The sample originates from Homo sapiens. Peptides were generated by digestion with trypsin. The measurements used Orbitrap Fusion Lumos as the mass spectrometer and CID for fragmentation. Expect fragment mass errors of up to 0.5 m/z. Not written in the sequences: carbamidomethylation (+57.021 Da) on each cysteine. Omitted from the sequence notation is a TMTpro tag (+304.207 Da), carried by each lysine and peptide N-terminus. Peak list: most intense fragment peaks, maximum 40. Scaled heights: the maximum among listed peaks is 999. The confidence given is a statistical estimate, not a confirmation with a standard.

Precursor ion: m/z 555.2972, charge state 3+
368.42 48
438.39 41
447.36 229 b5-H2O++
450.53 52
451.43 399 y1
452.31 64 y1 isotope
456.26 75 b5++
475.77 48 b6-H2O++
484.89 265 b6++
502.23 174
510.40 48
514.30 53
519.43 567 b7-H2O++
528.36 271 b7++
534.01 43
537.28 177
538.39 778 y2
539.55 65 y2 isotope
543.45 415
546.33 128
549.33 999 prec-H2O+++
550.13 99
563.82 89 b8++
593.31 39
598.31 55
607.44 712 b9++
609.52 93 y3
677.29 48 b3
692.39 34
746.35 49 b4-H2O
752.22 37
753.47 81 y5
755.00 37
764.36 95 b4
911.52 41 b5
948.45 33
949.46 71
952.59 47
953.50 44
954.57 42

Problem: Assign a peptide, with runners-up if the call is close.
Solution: DQESFGSASK (confidence 99%)

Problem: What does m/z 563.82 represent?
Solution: The annotation at m/z 563.82 is b8++, which stands for the first 8 residues (DQESFGSA), charge 2+.

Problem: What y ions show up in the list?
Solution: y1, y2, y3 and y5.

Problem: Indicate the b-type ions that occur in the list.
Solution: b3, b4, b5, b6, b7, b8 and b9.

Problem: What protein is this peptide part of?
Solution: Intersectin-2 (ITSN2, Q9NZM3), residues 1038 to 1047.